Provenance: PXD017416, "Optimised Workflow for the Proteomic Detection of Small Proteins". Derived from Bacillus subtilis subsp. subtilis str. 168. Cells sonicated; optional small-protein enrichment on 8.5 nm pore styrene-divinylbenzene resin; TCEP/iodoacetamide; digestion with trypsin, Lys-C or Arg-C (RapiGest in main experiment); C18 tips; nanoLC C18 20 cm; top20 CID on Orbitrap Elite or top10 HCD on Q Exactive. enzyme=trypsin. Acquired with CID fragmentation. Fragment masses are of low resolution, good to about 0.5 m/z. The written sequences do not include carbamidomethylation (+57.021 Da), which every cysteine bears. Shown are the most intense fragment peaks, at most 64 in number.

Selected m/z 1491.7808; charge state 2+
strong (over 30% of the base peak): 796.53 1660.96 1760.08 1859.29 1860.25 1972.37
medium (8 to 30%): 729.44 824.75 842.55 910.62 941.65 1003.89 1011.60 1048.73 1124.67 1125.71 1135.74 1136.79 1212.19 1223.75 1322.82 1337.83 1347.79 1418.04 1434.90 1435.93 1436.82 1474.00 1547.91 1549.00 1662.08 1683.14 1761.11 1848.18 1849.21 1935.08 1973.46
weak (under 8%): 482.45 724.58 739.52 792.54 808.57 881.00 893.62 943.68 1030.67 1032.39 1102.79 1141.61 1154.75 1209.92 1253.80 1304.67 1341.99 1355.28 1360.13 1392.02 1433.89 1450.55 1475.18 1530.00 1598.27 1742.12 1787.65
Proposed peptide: SVTQEIVKYSPDSIIVVLTNPVDAMTY
Confidence in the match: fairly confident
Runners-up: n/a
Modified residues: none | Elemental formula: C134H216N30O44S | Share of listed intensity explained: 75% | Cleavages seen: 11 of 26 | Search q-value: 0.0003 | Taxon: Bacillus subtilis | Order not fixed by the main ion series: S1-Y9, P11-D12, P21-Y27
Ions assigned:
mz,ion
739.52,b7-H2O
796.53,y7
893.62,y8-NH3
910.62,y8
1011.60,y9
1030.67,b9-H2O
1048.73,b9
1124.67,y10
1125.71,y10 isotope
1135.74,b10
1136.79,b10 isotope
1223.75,y11
1322.82,y12
1347.79,b12
1434.90,b13
1435.93,y13
1436.82,y13 isotope
1530.00,b14-H2O
1547.91,b14
1549.00,y14
1660.96,b15
1662.08,b15 isotope
1742.12,b16-H2O
1760.08,b16
1761.11,b16 isotope
1848.18,y17
1849.21,y17 isotope
1859.29,b17
1860.25,b17 isotope
1935.08,y18
1972.37,b18
1973.46,b18 isotope